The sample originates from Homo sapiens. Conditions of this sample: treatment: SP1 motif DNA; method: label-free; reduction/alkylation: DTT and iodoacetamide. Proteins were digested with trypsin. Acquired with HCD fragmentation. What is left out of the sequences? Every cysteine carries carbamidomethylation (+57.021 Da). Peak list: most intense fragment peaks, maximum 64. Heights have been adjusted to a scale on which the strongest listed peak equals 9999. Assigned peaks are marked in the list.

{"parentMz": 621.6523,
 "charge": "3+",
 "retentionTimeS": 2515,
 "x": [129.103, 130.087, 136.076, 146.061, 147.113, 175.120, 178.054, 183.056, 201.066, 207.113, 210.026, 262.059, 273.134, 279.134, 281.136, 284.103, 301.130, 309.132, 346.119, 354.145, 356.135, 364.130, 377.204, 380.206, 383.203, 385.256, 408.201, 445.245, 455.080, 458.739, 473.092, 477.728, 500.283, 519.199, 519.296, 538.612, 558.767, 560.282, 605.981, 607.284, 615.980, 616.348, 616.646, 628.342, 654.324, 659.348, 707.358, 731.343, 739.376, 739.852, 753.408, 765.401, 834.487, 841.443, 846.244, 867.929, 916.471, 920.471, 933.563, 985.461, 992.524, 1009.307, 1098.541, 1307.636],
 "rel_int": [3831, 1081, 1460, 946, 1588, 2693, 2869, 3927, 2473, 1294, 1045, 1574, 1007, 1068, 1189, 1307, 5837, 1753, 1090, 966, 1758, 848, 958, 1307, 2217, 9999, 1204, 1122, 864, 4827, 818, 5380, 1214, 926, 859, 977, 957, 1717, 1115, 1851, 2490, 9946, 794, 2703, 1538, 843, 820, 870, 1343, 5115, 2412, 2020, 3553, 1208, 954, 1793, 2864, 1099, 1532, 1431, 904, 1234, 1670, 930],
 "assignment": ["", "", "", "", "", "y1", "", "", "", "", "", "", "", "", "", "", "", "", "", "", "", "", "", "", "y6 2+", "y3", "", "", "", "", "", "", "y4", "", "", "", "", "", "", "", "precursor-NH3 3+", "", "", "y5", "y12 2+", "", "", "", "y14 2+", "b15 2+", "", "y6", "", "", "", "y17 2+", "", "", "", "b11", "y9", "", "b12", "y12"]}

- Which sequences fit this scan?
  KGAEGLGEEGGLHQDPLR - very high

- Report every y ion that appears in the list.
  y1, y3, y4, y5, y6, y9, y12, y14 and y17.

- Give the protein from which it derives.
  Ubiquitin carboxyl-terminal hydrolase 36 (USP36, Q9P275), residues 918 to 935.

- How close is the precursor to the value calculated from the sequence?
  Calculation gives m/z 621.6500, hence an error of +3.7 ppm.

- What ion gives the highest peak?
  mz=385.256; ion=y3; description=the last 3 residues (PLR), charge 1+